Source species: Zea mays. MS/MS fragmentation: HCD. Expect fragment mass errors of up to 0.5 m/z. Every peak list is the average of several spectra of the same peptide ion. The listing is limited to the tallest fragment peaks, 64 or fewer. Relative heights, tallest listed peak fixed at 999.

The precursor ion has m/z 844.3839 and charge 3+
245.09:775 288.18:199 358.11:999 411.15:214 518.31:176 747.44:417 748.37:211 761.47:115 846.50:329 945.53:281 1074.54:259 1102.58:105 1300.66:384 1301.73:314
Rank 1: AEDAPPAAPVMT(ph)PEEVQAETELR, probable
PTMs: phosphorylation on T12 | Formula: C104H168N27O42PS | Backbone bonds with an ion: 6 of 22 | Order taken from the database: A1-T12, P13-E14, Q17-E19, T20-E21, L22-R23
Fragment matches:
- 288.18: y2
- 518.31: y4
- 846.50: y7
- 945.53: y8
- 1074.54: y9
- 1300.66: y11
- 1301.73: y11 M+1